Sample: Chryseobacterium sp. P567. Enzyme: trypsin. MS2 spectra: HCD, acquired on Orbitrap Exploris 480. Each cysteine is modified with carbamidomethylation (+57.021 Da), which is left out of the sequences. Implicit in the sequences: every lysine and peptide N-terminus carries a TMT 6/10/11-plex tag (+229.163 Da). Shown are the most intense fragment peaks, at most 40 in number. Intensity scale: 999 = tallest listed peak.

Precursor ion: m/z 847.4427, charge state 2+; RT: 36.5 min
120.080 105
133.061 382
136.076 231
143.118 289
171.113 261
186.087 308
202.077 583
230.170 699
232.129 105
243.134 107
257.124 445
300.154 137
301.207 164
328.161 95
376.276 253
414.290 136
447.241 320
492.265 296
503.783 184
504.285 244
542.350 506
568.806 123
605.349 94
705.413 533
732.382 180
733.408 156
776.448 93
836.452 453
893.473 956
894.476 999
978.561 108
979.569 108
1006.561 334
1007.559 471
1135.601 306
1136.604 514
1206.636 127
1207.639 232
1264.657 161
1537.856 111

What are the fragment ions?
133.061 = y1, 232.129 = y2, 301.207 = b1, 414.290 = b2, 542.350 = b3, 705.413 = b4, 836.452 = b5, 893.473 = b6, 1006.561 = b7, 1135.601 = b8, 1206.636 = b9, 978.561 = a7, 257.124 = AGQ internal, 300.154 = GLE internal, 328.161 = AGQA internal, 136.076 = immonium Y, 230.170 = cleaved tag, 894.476 = b6+i, 979.569 = a7+i

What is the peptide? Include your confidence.
ALQYMGLEAGQAVN
ID confidence: 0.99

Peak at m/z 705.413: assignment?
Peak m/z 705.413 -> b4: the first 4 residues (ALQY), charge 1+.

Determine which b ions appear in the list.
b1, b2, b3, b4, b5, b6, b7, b8 and b9.

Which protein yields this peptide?
3-isopropylmalate dehydratase large subunit (leuC, A0A411DN13, Chryseobacterium indologenes), residues 318 to 331.

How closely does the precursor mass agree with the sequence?
The theoretical value, m/z 847.4427, yields a relative error of 0.0 ppm.